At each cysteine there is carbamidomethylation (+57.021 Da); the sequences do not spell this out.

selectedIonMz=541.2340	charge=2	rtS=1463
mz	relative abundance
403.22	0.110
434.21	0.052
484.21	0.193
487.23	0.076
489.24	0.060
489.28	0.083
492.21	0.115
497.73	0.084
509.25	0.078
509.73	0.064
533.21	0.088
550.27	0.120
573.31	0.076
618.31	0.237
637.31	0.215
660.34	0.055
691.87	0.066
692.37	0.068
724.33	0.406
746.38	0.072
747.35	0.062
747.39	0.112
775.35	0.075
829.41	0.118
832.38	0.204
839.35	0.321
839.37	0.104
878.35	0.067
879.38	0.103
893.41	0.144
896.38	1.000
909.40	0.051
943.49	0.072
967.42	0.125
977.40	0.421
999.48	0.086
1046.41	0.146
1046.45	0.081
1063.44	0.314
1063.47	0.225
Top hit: NAGDSSM(+15.99)IDR
Probability: 0.99
Modifications: oxidation on M7
Formula: C40H68N14O19S
Mass error: +2.6 ppm
Explained intensity: 46%
Backbone bonds with an ion: 7 of 9
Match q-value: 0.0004
From protein: Uncharacterized protein (A0A6M4B796)
Observed mass: 1080.453 Da
Order taken from the database: I8-R10
Ion assignments:
- y3, 403.22
- y4, 550.27
- y5, 637.31
- y6, 724.33
- y7, 839.35
- y8, 896.38
- y9, 967.42
- y9(2+), 484.21
- y7-CH4SO, 775.35
- y8-CH4SO, 832.38
- y8-H2O, 878.35

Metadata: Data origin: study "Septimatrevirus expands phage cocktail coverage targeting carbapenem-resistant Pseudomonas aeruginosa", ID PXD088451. Proteins extracted in SDT buffer at 95°C, FASP digestion with trypsin, peptides extracted with formic acid/acetonitrile into PEG-preloaded vials; nanoLC (RSLC, 2-column, 108 min) DDA on timsTOF HT. Proteins were proteolysed with trypsin. The peptides were measured on timsTOF HT.